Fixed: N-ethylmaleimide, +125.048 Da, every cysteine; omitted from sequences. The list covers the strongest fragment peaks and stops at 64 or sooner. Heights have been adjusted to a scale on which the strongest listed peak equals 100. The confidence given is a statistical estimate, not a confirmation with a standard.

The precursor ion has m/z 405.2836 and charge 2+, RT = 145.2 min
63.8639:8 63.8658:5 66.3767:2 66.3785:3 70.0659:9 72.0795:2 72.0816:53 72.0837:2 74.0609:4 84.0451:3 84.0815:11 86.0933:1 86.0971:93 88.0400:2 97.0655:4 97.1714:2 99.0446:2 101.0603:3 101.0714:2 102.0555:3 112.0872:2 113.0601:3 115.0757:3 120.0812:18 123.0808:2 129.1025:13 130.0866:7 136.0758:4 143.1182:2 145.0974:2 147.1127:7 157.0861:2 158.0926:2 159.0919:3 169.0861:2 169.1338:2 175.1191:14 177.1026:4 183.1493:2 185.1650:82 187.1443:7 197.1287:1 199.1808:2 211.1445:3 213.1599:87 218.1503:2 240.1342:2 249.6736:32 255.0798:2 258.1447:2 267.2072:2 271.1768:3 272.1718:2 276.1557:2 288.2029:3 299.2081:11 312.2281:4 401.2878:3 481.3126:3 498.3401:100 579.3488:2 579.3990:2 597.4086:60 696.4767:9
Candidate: LVVPLLR
Chance of being right: 0.50
Close rivals: IVVPLLR [0.50]
Precursor neutral mass: 808.553 Da
Peak identities under the best match: y4+ (498.3401) | imm(L/I) (86.0971) | b2+ (213.1599) | a2+ (185.1650) | y5+ (597.4086) | imm(V) (72.0816) | y4++ (249.6736) | y1+ (175.1191) | y5++ (299.2081) | imm(P) (70.0659) | y6+ (696.4767) | b3+ (312.2281) | y2+ (288.2029) | internal-PL (211.1445) | y3+ (401.2878) | y4-NH3+ (481.3126) | y2-NH3+ (271.1768) | internal-VP-CO (169.1338) | y1-NH3+ (158.0926) | internal-PL-CO (183.1493) | imm(R-NH3) (112.0872) | internal-VP (197.1287)

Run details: Species sampled: Drosophila melanogaster. Conditions of this sample: strain: S2R+; material: cells; genotype: control knockdown (lacZ dsRNA). Digestion was done with trypsin. Fragmentation was carried out by HCD, with Q Exactive Plus as the instrument.